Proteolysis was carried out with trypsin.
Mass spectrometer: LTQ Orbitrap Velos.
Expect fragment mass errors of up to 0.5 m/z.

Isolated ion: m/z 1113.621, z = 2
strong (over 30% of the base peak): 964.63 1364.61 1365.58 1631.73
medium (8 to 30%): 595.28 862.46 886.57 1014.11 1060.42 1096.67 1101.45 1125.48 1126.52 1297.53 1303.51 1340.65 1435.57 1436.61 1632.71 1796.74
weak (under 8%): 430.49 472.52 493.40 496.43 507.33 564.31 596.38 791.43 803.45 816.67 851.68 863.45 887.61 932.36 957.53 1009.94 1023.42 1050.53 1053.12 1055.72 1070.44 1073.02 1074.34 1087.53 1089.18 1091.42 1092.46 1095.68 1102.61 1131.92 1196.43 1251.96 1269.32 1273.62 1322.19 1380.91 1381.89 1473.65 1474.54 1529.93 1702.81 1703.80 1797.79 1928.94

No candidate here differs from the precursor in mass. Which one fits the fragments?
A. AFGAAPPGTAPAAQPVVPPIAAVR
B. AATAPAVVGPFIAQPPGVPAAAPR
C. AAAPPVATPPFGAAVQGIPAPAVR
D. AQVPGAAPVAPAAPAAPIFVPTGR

AQVPGAAPVAPAAPAAPIFVPTGR, labeled D.

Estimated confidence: 99%
Ion assignments:
  964.63 y21(2+)
  1364.61 y14
  1631.73 y17
  1365.58 y14 13C
  1125.48 y11
  1632.71 y17 13C
  1435.57 y15
  886.57 y8
  1101.45 b13
  1014.11 y22(2+)
  1436.61 y15 13C
  862.46 b10
  595.28 b7
  1796.74 b20
  1126.52 y11 13C
  1340.65 b16
  1797.79 b20 13C
  1702.81 y18
  863.45 b10 13C
  791.43 b9
  596.38 b7 13C
  1102.61 b13 13C
  1703.80 y18 13C
  1196.43 y12
  957.53 y9